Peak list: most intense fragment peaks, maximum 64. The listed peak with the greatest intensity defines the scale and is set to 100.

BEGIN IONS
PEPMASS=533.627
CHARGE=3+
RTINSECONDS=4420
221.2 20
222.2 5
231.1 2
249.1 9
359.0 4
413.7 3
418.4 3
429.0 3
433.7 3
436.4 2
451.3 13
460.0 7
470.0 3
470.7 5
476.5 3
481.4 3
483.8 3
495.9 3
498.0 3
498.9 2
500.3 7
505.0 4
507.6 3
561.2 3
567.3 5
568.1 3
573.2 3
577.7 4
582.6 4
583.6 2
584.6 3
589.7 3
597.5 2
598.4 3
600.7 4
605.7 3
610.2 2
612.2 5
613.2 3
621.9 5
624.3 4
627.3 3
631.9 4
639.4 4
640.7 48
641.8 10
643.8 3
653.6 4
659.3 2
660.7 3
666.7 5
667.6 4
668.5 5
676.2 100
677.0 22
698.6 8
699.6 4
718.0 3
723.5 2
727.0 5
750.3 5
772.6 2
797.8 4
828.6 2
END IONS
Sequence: TFAPKNLETFRFK, 99%
Mods: none
Elemental formula: C76H115N19O19
Matched intensity: 49%
Protein's organism: Haloferax volcanii
Neutral mass: 1597.859 Da
Annotation: a2+ 221.2, b2+ 249.1, b8++ or y11+++ 451.3, y4+ 597.5, y10++ 640.7, b6+ 659.3, y11++ 676.2, y5+ 698.6, y5+ isotope 699.6, b7+ 772.6

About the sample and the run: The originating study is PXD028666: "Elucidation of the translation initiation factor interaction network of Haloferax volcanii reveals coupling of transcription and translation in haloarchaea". The origin of the sample is Haloferax volcanii. Digestion protease: trypsin. The spectra come from LTQ Orbitrap Velos, and fragmentation was by CID. Expect fragment mass errors of up to 0.5 m/z.